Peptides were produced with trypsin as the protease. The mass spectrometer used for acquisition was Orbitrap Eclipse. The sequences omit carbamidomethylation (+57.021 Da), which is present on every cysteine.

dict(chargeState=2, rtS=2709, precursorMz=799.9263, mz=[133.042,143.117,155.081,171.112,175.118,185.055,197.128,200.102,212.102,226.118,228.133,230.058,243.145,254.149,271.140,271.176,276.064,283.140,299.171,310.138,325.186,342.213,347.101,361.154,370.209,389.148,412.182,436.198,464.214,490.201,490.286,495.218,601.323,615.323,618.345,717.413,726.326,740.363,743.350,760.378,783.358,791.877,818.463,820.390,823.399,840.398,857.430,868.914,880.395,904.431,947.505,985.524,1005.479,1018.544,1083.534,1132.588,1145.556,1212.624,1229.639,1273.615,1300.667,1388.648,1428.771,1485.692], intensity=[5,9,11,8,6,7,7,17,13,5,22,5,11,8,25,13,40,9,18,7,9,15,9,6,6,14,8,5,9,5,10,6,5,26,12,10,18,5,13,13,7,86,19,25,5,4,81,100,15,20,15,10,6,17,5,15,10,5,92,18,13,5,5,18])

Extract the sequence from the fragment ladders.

For precursor m/z 799.9263 and charge 2+: neutral mass 1597.838 Da.

y series from the C-terminal end, starting value H2O + H+ (19.018):
y? 490.286: +471.268 = an unresolved gap
y? 618.345: +128.059 = Q
y? 717.413: +99.068 = V
y? 818.463: +101.050 = T
y? 947.505: +129.042 = E
y? 1018.544: +71.039 = A
y? 1132.588: +114.044 = N
y? 1229.639: +97.051 = P
y? 1300.667: +71.028 = A
Difference between MH+ and the last y ion: 298.18 = an unresolved gap

b series, read from the N-terminus, beginning at a proton (1.007):
b2 171.112: +170.105 = a gap that fits A + V, or G + L/I (order open)
b3 228.133: +57.021 = G
b4 299.171: +71.038 = A
b5 370.209: +71.038 = A

Sequence with mass gaps: [gap 170.105]GAAPNAETVQ[gap 471.268].

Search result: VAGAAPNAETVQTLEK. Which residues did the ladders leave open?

170.105: VA, 170.106 by calculation
471.268: TLEK, 471.269 by calculation
Calculated mass 1597.831 Da; observed 1597.838 Da.

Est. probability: 0.99
Assignments: 1229.639 y11 | 615.323 y11(2+) | 271.140 internal AGAA | 228.133 b3 | 818.463 y7 | 299.171 b4 | 200.102 internal AGA | 1018.544 y9 | 947.505 y8 | 1132.588 y10 | 342.213 a5 | 271.176 a4 | 1300.667 y12 | 618.345 y5 | 717.413 y6 | 490.286 y4 | 283.140 internal APN | 143.117 a2 | 412.182 internal PNAE | 171.112 b2 | 370.209 b5 | 601.323 y5-NH3